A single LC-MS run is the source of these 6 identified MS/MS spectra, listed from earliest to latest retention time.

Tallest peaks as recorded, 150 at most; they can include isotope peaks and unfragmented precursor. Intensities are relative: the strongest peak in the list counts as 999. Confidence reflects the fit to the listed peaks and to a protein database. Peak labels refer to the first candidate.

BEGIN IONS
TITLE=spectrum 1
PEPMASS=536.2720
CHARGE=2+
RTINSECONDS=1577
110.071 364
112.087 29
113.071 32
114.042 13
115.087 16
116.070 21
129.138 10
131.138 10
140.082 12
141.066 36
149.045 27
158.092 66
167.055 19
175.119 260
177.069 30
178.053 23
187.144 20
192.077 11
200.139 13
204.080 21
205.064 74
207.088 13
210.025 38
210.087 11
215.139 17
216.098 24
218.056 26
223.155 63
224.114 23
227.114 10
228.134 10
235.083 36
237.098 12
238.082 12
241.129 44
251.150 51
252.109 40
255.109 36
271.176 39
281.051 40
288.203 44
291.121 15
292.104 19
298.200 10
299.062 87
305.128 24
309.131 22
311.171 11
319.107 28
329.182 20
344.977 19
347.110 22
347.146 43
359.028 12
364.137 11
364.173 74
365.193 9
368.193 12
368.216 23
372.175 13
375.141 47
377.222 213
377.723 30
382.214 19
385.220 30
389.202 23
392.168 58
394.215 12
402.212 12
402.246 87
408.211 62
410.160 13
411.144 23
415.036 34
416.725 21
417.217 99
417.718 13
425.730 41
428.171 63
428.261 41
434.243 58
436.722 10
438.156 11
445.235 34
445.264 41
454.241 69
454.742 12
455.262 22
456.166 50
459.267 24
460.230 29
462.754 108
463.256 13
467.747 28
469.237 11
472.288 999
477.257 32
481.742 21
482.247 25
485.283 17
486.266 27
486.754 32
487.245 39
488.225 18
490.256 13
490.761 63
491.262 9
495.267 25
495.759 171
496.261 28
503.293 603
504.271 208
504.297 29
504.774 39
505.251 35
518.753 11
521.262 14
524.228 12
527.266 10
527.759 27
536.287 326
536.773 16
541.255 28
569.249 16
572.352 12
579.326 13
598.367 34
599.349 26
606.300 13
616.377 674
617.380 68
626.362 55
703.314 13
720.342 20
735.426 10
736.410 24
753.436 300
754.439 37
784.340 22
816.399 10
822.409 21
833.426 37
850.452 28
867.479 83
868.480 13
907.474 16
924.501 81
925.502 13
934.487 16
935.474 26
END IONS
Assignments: y1 at 175.119 | y2 at 288.203 | y3 at 402.246 | y4 at 503.293 | y5 at 616.377 | y6 at 753.436 | y6 2+ at 377.222 | y7 at 867.479 | y7 2+ at 434.243 | y8 at 924.501 | y8 2+ at 462.754 | b2 at 205.064 | b3 at 319.107 | b4 at 456.166 | b5 at 569.249 | b7 at 784.340 | y1-NH3 at 158.092 | y2-NH3 at 271.176 | y3-NH3 at 385.220 | y4-H2O at 485.283 | y4-NH3 at 486.266 | y5-H2O at 598.367 | y5-NH3 at 599.349 | y6-H2O at 735.426 | y6-NH3 at 736.410 | y6-H2O 2+ at 368.216 | y7-NH3 at 850.452 | y7-NH3 2+ at 425.730 | y8-NH3 at 907.474 | y8-NH3 2+ at 454.241 | b2-CH4SO at 141.066 | b3-CH4SO at 255.109 | b4-CH4SO at 392.168 | b4-H2O at 438.156 | b5-CH4SO at 505.251 | b6-CH4SO at 606.300 | b7-CH4SO at 720.342 | b8-CH4SO at 833.426 | a2 at 177.069 | a4 at 428.171 | a5 at 541.255 | precursor-CH4SO 2+ at 504.271 | precursor-H2O 2+ at 527.266 | precursor-NH3 2+ at 527.759 | int. LT-CO at 187.144 | int. NL-CO at 200.139 | int. LT at 215.139 | int. TN at 216.098 | int. HL-CO at 223.155 | int. NH-CO at 224.114 | int. NL at 228.134 | int. HL at 251.150 | int. NH at 252.109 | int. GNH at 309.131 | int. LTN-H2O at 311.171 | int. LTN at 329.182 | int. NHL at 365.193 | imm. H at 110.071 | imm. R-NH3 at 112.087 | y6 2+ isotope at 377.723 | y8-NH3 2+ isotope at 454.742 | y8 2+ isotope at 463.256 | y4 isotope at 504.297 | precursor-CH4SO 2+ isotope at 504.774 | y5 isotope at 617.380 | y6 isotope at 754.439 | y7 isotope at 868.480 | y8 isotope at 925.502
Candidate: M[+15.9949]GNHLTNLR [confident, 99%]
Share of listed intensity explained: 58% | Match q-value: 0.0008

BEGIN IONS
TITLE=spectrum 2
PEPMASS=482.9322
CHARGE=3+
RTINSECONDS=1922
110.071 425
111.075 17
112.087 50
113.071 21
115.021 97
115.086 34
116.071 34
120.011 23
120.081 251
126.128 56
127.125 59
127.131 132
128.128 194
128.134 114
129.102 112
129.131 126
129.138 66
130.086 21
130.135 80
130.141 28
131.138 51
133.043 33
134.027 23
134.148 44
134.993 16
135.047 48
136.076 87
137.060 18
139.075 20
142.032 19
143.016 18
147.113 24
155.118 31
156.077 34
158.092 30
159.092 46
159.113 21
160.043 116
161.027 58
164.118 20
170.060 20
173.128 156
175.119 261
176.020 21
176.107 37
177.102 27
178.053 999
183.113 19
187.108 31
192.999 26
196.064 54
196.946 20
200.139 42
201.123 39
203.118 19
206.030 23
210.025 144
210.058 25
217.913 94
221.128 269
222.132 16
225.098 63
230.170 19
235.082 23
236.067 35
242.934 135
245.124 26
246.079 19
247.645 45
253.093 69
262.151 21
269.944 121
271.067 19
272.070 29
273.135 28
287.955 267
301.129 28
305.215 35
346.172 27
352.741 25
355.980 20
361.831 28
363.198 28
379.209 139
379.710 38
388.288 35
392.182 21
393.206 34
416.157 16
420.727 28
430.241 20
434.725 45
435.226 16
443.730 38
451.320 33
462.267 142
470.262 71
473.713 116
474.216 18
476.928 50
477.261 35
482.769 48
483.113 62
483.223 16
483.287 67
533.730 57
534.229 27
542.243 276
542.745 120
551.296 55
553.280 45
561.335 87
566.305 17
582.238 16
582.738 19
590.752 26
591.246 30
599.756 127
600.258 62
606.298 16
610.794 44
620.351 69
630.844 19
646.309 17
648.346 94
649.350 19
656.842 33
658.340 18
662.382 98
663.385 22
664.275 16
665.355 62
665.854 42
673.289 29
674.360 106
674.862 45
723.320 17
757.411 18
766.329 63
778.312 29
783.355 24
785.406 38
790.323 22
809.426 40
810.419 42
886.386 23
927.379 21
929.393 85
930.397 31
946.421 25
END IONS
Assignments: y1 at 175.119 | y2 at 262.151 | y3 at 363.198 | y4 at 462.267 | y5 at 561.335 | y6 at 662.382 | y11 2+ at 630.844 | y12 2+ at 674.360 | b2 at 187.108 | b4 at 430.241 | b6 at 648.346 | b7 at 785.406 | b7 2+ at 393.206 | b8 2+ at 443.730 | y1-NH3 at 158.092 | y2-NH3 at 245.124 | y3-NH3 at 346.172 | y12-H2O 2+ at 665.355 | b8-H2O 2+ at 434.725 | a2 at 159.113 | a6 at 620.351 | a7 at 757.411 | precursor-H2O 3+ at 476.928 | imm. H at 110.071 | imm. R-NH3 at 112.087 | imm. F at 120.081 | imm. H isotope at 111.075 | b8-H2O 2+ isotope at 435.226 | precursor-H2O 3+ isotope at 477.261 | b6 isotope at 649.350 | y6 isotope at 663.385 | y12-H2O 2+ isotope at 665.854 | y12 2+ isotope at 674.862
Candidate: VSSRFAHTVVTSR [confident, 99%]
Share of listed intensity explained: 24% | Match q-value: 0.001 | Protein: Inter alpha-trypsin inhibitor, heavy chain 4 (Itih4, A6X935)

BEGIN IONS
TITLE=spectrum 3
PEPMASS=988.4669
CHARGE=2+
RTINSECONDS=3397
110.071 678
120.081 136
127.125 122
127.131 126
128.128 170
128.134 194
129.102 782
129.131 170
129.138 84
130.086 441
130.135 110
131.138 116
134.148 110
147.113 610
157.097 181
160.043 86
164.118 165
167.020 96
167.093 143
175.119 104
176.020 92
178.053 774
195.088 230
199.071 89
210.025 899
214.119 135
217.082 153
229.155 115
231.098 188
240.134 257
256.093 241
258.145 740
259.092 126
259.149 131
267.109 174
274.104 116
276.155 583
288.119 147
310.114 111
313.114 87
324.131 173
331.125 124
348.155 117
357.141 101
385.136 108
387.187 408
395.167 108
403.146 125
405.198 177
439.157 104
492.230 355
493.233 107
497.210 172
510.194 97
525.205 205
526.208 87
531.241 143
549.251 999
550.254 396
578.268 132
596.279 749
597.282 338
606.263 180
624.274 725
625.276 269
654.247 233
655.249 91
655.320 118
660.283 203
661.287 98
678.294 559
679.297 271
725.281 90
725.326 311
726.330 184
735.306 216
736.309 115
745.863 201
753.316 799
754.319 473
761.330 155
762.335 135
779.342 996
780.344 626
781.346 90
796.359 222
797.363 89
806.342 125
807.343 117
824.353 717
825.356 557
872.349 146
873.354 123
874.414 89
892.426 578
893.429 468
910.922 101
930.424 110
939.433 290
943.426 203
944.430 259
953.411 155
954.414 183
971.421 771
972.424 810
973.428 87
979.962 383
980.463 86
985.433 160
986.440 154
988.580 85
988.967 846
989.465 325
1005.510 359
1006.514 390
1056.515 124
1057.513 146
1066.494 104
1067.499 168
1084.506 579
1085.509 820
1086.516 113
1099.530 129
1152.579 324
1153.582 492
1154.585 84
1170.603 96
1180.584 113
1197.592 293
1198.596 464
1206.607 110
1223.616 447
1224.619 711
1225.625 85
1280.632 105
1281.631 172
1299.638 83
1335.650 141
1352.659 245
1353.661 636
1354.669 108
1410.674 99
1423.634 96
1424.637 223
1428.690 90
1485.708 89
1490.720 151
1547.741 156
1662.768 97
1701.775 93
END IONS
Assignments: y1 at 147.113 | y2 at 276.155 | y3 at 405.198 | y4 at 492.230 | y5 at 549.251 | y6 at 678.294 | y7 at 779.342 | y8 at 892.426 | y9 at 1005.510 | y10 at 1152.579 | y11 at 1223.616 | y12 at 1352.659 | b2 at 157.097 | b3 at 214.119 | b7 at 624.274 | b8 at 753.316 | b9 at 824.353 | b10 at 971.421 | b11 at 1084.506 | b12 at 1197.592 | y1-NH3 at 130.086 | y2-H2O at 258.145 | y3-H2O at 387.187 | y5-H2O at 531.241 | y6-H2O at 660.283 | y7-H2O at 761.330 | y8-H2O at 874.414 | y18-NH3 2+ at 930.424 | b7-H2O at 606.263 | b8-H2O at 735.306 | b9-H2O at 806.342 | b10-H2O at 953.411 | b11-H2O at 1066.494 | b13-H2O at 1280.632 | a2 at 129.102 | a7 at 596.279 | a8 at 725.326 | a9 at 796.359 | a10 at 943.426 | a11 at 1056.515 | precursor-NH3 2+ at 979.962 | int. GH-CO at 167.093 | int. GH at 195.088 | int. TD-H2O at 199.071 | int. TD at 217.082 | int. TE at 231.098 | int. GTD-H2O at 256.093 | int. EE at 259.092 | int. HE at 267.109 | int. GTD at 274.104 | int. TEG at 288.119 | int. DGH at 310.114 | int. GHE at 324.131 | int. GGTD at 331.125 | int. EAF at 348.155 | int. GHEA at 395.167 | int. EGSE at 403.146 | int. DGHE at 439.157 | imm. H at 110.071 | imm. F at 120.081 | y2-H2O isotope at 259.149 | y4 isotope at 493.233 | y5 isotope at 550.254 | a7 isotope at 597.282 | b7 isotope at 625.276 | y6-H2O isotope at 661.287 | y6 isotope at 679.297 | a8 isotope at 726.330 | b8-H2O isotope at 736.309 | b8 isotope at 754.319 | y7-H2O isotope at 762.335 | y7 isotope at 780.344 | y7 2nd isotope at 781.346 | a9 isotope at 797.363 | b9-H2O isotope at 807.343 | b9 isotope at 825.356 | y8 isotope at 893.429 | b10-H2O isotope at 954.414 | b10 isotope at 972.424 | b10 2nd isotope at 973.428 | precursor-NH3 2+ isotope at 980.463 | y9 isotope at 1006.514 | a11 isotope at 1057.513
Candidate: VGGTDGHEAFLLTEGSEEK [confident, 98%]
Share of listed intensity explained: 65% | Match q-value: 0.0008 | Protein: Mitofusin-2 (Mfn2, Q80U63)

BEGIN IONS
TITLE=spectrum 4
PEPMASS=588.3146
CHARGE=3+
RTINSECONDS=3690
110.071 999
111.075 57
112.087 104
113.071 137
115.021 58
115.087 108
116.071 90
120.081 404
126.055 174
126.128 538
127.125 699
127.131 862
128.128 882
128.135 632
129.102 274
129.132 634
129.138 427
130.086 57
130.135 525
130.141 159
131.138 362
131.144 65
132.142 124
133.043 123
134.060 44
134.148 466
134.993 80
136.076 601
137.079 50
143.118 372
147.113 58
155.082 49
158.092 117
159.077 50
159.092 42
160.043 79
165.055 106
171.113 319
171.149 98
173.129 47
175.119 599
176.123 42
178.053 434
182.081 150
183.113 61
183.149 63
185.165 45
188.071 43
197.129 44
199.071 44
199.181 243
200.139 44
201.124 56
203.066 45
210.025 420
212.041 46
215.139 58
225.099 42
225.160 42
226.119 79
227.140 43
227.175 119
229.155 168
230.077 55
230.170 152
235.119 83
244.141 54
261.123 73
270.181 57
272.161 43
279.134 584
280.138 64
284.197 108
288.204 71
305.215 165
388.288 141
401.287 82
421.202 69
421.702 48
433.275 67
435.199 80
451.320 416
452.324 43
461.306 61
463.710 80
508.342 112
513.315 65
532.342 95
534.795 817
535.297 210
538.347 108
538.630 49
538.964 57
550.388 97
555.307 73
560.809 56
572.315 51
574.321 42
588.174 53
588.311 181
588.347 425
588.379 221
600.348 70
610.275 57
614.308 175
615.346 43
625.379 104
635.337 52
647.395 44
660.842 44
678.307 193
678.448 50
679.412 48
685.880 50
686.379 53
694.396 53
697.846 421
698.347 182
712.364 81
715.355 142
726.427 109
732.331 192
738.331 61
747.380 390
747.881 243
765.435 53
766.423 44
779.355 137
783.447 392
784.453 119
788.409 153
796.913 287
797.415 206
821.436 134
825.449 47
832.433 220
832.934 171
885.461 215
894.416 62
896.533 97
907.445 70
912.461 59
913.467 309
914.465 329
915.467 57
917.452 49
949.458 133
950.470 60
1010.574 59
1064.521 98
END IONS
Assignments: y1 at 175.119 | y4 at 513.315 | y5 at 600.348 | y7 at 788.409 | y8 at 917.452 | y9 at 1064.521 | y12 2+ at 697.846 | y13 2+ at 747.380 | y14 2+ at 796.913 | y15 2+ at 832.433 | b2 at 171.113 | b3 at 270.181 | y1-NH3 at 158.092 | a2 at 143.118 | precursor 3+ at 588.311 | imm. R-NH3 at 112.087 | imm. F at 120.081 | y1 isotope at 176.123 | y12 2+ isotope at 698.347 | y13 2+ isotope at 747.881 | y14 2+ isotope at 797.415 | y15 2+ isotope at 832.934
Candidate: VAVVSSRFEGMSPLQR [confident, 99%]
Share of listed intensity explained: 18% | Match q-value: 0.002 | Protein: BolA-like protein 1 (Bola1, Q9D8S9)

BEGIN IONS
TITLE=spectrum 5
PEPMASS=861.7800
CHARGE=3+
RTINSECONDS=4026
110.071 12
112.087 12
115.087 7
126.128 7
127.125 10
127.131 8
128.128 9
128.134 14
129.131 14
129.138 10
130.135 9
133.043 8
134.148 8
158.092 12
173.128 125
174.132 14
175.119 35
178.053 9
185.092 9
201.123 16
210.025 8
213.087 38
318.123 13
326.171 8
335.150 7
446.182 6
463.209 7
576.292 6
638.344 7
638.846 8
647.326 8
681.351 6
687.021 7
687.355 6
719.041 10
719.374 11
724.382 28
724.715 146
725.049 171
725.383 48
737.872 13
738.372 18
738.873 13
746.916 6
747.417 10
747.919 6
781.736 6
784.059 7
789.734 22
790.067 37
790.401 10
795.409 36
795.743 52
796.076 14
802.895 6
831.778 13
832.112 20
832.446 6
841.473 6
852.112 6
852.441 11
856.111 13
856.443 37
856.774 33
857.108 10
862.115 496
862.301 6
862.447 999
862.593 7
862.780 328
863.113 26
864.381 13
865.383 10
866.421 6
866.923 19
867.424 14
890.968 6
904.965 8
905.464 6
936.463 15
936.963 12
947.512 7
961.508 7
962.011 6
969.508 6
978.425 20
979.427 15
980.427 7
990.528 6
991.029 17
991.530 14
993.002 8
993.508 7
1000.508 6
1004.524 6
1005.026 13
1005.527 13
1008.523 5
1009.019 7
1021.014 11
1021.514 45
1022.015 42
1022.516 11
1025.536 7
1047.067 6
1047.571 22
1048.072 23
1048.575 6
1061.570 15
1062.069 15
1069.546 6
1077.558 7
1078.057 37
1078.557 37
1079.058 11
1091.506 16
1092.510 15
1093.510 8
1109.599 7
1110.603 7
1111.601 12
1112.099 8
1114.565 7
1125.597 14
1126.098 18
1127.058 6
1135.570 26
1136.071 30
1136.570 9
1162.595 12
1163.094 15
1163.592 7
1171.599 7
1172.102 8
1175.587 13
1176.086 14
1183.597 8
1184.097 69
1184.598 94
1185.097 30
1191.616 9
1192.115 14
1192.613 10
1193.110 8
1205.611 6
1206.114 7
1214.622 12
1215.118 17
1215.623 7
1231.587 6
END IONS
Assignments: y1 at 175.119 | y2 at 335.150 | y3 at 463.209 | y4 at 576.292 | y5 at 647.326 | y7 at 864.381 | y8 at 978.425 | y9 at 1091.506 | y12 2+ at 737.872 | y14 2+ at 866.421 | b2 at 201.123 | b10 at 1109.599 | b13 2+ at 746.916 | b18 2+ at 1004.524 | y1-NH3 at 158.092 | y2-NH3 at 318.123 | y3-NH3 at 446.182 | y17-NH3 2+ at 1021.014 | y18-NH3 2+ at 1077.558 | y20-NH3 2+ at 1183.597 | a2 at 173.128 | precursor-NH3 3+ at 856.111 | int. LPD at 326.171 | imm. R-NH3 at 112.087 | imm. C(cam) at 133.043 | a2 isotope at 174.132 | y12 2+ isotope at 738.372 | y12 2+ 2nd isotope at 738.873 | b13 2+ isotope at 747.417 | b13 2+ 2nd isotope at 747.919 | precursor-NH3 3+ isotope at 856.443 | precursor-NH3 3+ 2nd isotope at 856.774 | precursor-NH3 3+ 3rd isotope at 857.108 | y7 isotope at 865.383 | y8 isotope at 979.427 | y8 2nd isotope at 980.427 | b18 2+ isotope at 1005.026 | b18 2+ 2nd isotope at 1005.527 | y9 isotope at 1092.510 | y9 2nd isotope at 1093.510 | b10 isotope at 1110.603
Candidate: SLPDLGLRQENIRINGC[+57.0215]AIQC[+57.0215]R [confident, 99%]
Share of listed intensity explained: 14% | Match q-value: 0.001

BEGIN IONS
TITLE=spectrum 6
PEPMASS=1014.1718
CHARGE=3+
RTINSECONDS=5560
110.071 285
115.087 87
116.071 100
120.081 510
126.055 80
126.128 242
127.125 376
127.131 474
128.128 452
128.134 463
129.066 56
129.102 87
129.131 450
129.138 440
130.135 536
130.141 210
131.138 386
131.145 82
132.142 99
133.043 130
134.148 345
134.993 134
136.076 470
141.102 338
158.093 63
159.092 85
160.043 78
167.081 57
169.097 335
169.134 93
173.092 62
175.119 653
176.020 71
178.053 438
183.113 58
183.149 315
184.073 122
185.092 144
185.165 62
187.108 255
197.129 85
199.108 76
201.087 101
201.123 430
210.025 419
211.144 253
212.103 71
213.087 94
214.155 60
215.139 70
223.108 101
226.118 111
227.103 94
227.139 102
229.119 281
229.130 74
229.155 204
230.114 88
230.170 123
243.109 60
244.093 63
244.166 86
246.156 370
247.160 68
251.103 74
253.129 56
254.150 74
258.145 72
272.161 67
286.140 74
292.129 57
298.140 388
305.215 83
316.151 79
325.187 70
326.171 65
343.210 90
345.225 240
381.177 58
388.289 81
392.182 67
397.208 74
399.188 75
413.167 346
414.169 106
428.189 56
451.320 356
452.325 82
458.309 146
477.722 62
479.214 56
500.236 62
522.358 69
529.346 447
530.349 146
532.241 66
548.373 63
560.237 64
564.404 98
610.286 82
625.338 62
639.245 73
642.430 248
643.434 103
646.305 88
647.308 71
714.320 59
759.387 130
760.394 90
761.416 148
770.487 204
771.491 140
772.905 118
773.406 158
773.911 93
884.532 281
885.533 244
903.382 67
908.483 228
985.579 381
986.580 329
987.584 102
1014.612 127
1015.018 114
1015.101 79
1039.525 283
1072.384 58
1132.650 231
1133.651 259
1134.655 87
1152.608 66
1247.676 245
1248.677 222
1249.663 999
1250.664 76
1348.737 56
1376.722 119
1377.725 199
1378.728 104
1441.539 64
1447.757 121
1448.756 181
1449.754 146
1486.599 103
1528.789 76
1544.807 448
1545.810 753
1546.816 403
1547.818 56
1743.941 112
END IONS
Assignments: y1 at 175.119 | y2 at 246.156 | y3 at 345.225 | y4 at 458.309 | y5 at 529.346 | y6 at 642.430 | y7 at 770.487 | y8 at 884.532 | y9 at 985.579 | y10 at 1132.650 | y11 at 1247.676 | y12 at 1376.722 | y13 at 1447.757 | y14 at 1544.807 | y14 2+ at 772.905 | b2 at 229.119 | b3 at 316.151 | b6 at 646.305 | b7 at 759.387 | y1-NH3 at 158.093 | y2-NH3 at 229.130 | b3-H2O at 298.140 | b4-H2O at 399.188 | b5-H2O at 500.236 | a2 at 201.123 | int. YLD at 392.182 | int. VPAE at 397.208 | int. PAED at 413.167 | int. SYLD at 479.214 | int. PAEDF at 560.237 | imm. F at 120.081 | imm. C(cam) at 133.043 | imm. Y at 136.076 | y2 isotope at 247.160 | int. PAED isotope at 414.169 | y5 isotope at 530.349 | y6 isotope at 643.434 | b6 isotope at 647.308 | b7 isotope at 760.394 | y7 isotope at 771.491 | y14 2+ isotope at 773.406 | y14 2+ 2nd isotope at 773.911 | y8 isotope at 885.533 | y9 isotope at 986.580 | y9 2nd isotope at 987.584 | y10 isotope at 1133.651 | y10 2nd isotope at 1134.655 | y11 isotope at 1248.677 | y12 isotope at 1377.725 | y12 2nd isotope at 1378.728 | y13 isotope at 1448.756 | y13 2nd isotope at 1449.754 | y14 isotope at 1545.810 | y14 2nd isotope at 1546.816 | y14 3rd isotope at 1547.818
Candidate: DLSTTQLC[+57.0215]SYLDVPAEDFTNQIALVAR [confident, 99%]
Share of listed intensity explained: 44% | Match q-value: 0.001 | Protein: Signal peptide peptidase-like 2B (Sppl2b, Q3TD49)

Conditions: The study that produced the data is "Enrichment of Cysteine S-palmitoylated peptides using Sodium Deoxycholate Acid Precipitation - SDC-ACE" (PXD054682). The study covers Acyrthosiphon pisum and Mus musculus. Recorded for this sample: material: tissue membrane protein fraction (pooled TMT mix of six tissues); tmt channels: kidney, heart, brain, liver, brown adipose tissue, white adipose tissue (2 replicates each), tissue mixture; extract: SDC-ACE enriched de-palmitoylated peptides; method: TMTpro labelling, high pH RP fractionation, Orbitrap Exploris 480, HCD; fraction: high pH fraction 02. Peptides were produced with trypsin as the protease. The method of fragmentation was HCD.